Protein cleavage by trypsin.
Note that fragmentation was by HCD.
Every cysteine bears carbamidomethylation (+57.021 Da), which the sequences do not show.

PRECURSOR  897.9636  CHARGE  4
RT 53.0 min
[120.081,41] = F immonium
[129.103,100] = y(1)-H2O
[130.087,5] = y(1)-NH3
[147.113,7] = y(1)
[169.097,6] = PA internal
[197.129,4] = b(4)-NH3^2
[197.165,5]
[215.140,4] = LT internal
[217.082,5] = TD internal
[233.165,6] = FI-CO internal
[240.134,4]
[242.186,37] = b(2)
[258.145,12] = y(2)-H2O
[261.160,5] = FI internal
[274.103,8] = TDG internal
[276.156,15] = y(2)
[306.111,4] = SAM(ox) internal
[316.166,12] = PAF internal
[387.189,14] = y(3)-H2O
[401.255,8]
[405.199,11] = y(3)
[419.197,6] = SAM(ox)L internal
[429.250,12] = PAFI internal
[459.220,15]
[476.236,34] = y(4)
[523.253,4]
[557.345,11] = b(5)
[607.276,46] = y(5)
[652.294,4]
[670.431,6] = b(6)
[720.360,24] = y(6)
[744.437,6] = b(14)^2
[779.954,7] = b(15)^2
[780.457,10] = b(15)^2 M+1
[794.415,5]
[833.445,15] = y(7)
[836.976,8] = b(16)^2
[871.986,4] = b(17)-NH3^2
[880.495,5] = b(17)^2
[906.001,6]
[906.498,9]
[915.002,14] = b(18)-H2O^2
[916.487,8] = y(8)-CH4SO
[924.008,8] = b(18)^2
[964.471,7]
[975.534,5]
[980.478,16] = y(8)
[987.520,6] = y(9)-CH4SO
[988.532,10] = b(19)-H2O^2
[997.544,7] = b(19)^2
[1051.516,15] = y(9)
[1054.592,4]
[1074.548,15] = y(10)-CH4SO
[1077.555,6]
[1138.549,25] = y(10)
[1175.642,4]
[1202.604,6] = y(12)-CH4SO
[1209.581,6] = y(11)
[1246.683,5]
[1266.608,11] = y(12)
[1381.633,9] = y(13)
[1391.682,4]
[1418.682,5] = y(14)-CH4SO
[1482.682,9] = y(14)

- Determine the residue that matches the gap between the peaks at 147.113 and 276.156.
  Delta = 129.043; match: glutamate (E) (residue mass 129.043).

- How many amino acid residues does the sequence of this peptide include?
  Peptide length = 34 residues.

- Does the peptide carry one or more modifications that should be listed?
  Yes, record oxidation on M27.

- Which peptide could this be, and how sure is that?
  LKPAFIKPYGTVTAANSSFLTDGASAM(ox)LIMAEEK (prob. 99%)

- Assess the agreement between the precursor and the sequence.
  Calculated m/z: 897.9637; error: -0.1 ppm.

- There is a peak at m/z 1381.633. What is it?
  The ion at m/z 1381.633 is y(13), corresponding to the last 13 residues (DGASAMLIMAEEK), charge 1+.

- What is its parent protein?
  Trifunctional enzyme subunit beta, mitochondrial (HADHB, P55084, Homo sapiens), residues 292 to 325.

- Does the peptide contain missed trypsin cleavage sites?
  The peptide contains none.